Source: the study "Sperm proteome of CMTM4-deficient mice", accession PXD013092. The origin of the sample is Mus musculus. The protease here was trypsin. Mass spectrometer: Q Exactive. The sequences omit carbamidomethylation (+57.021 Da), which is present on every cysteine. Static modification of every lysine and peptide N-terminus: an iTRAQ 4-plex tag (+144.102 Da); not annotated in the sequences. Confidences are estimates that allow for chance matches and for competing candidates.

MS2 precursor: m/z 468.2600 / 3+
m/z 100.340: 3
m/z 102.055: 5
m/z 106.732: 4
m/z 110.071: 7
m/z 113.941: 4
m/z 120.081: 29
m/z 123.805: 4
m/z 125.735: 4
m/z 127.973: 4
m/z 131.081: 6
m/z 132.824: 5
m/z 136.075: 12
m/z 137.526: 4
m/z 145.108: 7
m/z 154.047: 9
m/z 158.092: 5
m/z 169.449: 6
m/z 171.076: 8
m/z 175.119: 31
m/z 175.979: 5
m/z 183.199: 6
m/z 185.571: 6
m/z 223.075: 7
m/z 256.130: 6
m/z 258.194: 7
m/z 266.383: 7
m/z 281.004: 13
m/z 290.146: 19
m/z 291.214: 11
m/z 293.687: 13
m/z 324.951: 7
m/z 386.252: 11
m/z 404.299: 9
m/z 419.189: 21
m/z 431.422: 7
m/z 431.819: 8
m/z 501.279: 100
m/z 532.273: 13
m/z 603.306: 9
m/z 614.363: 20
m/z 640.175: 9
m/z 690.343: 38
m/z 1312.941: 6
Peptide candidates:
* LQDIVSALEDR	high
Modifications: only the fixed ones
Molecular formula: C57[13C]3H103N16[15N]O21
Error: -0.3 ppm
Cleavages seen: 10 of 10
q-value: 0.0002
Fragment ions:
m/z 100.340: 3 [?]
m/z 102.055: 5 [E immonium]
m/z 106.732: 4 [?]
m/z 110.071: 7 [?]
m/z 113.941: 4 [?]
m/z 120.081: 29 [?]
m/z 123.805: 4 [?]
m/z 125.735: 4 [?]
m/z 127.973: 4 [?]
m/z 131.081: 6 [?]
m/z 132.824: 5 [?]
m/z 136.075: 12 [?]
m/z 137.526: 4 [?]
m/z 145.108: 7 [cleaved tag]
m/z 154.047: 9 [?]
m/z 158.092: 5 [y1-NH3]
m/z 169.449: 6 [?]
m/z 171.076: 8 [?]
m/z 175.119: 31 [y1]
m/z 175.979: 5 [?]
m/z 183.199: 6 [?]
m/z 185.571: 6 [?]
m/z 223.075: 7 [?]
m/z 256.130: 6 [?]
m/z 258.194: 7 [b1]
m/z 266.383: 7 [?]
m/z 281.004: 13 [?]
m/z 290.146: 19 [y2]
m/z 291.214: 11 [?]
m/z 293.687: 13 [?]
m/z 324.951: 7 [?]
m/z 386.252: 11 [b2]
m/z 404.299: 9 [?]
m/z 419.189: 21 [y3]
m/z 431.422: 7 [?]
m/z 431.819: 8 [?]
m/z 501.279: 100 [b3]
m/z 532.273: 13 [y4]
m/z 603.306: 9 [y5]
m/z 614.363: 20 [b4]
m/z 640.175: 9 [?]
m/z 690.343: 38 [y6]
m/z 1312.941: 6 [?]